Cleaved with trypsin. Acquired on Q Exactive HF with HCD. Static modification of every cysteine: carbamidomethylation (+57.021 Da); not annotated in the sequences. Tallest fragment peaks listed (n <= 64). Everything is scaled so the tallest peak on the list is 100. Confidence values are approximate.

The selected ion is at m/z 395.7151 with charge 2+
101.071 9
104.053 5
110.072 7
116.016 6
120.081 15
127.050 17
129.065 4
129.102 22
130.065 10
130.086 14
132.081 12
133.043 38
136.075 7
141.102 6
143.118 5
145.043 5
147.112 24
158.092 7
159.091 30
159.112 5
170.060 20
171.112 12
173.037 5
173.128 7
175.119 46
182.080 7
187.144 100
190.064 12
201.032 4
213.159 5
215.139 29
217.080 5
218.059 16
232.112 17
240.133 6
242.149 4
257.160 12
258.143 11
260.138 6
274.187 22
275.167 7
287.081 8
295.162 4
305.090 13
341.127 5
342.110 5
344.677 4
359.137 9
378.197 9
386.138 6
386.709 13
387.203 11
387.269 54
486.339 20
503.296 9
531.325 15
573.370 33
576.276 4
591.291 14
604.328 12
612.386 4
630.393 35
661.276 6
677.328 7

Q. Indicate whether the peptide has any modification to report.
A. No modifications to list.

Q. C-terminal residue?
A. Arginine, i.e. R.

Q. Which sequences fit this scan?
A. CGSVLVR, probability 99%

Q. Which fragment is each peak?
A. 133.04 [a1], 158.09 [y1-NH3], 175.12 [y1], 190.06 [a2], 218.06 [b2], 257.16 [y2-NH3], 274.19 [y2], 287.08 [b3-H2O], 305.09 [b3], 386.71 [precursor-H2O²⁺], 387.20 [precursor-NH3²⁺], 387.27 [y3], 486.34 [y4], 573.37 [y5], 612.39 [y6-H2O], 630.39 [y6]

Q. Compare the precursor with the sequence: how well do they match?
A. Using the theoretical m/z of 395.7156, one obtains an error of -1.3 ppm.